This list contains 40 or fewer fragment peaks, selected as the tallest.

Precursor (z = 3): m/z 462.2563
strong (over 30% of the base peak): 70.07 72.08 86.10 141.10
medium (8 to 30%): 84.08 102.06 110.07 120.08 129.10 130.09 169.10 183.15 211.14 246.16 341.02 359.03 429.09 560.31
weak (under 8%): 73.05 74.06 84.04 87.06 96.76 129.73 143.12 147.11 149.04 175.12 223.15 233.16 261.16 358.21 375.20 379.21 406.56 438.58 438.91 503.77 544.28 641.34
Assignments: y1 +R 175.12, y2 +A 246.16, y3 +E 375.20, y5 +GK 560.31, y9^2 503.77, y12^3 +PPL 438.58, b2 +AP 169.10, a2 141.10, internal PL-CO 183.15, internal PL 211.14, internal LF-CO 233.16, internal LF 261.16, internal PLF 358.21, internal PLFAD 544.28, immonium P 70.07, immonium E-H2O 84.04, immonium K-NH3 84.08, immonium L/I 86.10, immonium E 102.06, immonium F 120.08, y12^3 13C 438.91
Peptide matches:
1) APPLFADLGKEAR (prob. 95%)
Mods: none; Monoisotopic mass: 1383.7510 Da; Error: -2.9 ppm; Intensity explained: 68%; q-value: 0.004; Residues the ladder does not order: P3-L4, F5-L8, G9-K10

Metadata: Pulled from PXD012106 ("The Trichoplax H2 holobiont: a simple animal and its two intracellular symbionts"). Material from Trichoplax sp. H2 was analysed. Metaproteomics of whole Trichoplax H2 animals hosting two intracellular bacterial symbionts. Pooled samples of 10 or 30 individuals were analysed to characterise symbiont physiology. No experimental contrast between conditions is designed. Recorded for this sample: material: whole animals. Digestion of the proteins employed trypsin. The instrument in this experiment was Q Exactive; ions were fragmented by HCD.